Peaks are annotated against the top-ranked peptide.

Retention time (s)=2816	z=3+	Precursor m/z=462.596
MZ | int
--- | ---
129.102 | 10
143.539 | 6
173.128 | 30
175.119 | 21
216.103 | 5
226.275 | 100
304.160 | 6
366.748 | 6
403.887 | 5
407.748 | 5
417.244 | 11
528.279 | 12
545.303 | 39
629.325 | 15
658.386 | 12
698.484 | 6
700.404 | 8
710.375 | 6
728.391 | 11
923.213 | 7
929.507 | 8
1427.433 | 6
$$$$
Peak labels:
a2: 173.128
y1: 175.119
y2: 304.160
y3: 417.244
y4-NH3: 528.279
y4: 545.303
b6: 629.325
y5: 658.386
b7-H2O: 710.375
b7: 728.391
y8: 929.507
Call: SLQKGDVIQLER (confidence 99%)
PTMs: none
Calculated mass: 1384.7674 Da
Intensity explained: 51%
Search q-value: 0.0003
Source protein: glutamate--tRNA ligase (CHLRE_11g467547v5, A8JF35)

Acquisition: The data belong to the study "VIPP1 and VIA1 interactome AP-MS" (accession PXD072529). The study covers Synechocystis sp. PCC 6803 and Chlamydomonas reinhardtii. The sample: extract: co-immunoprecipitation eluate, in-gel trypsin digest. Cleaved with trypsin. The experiment used HCD for fragmentation.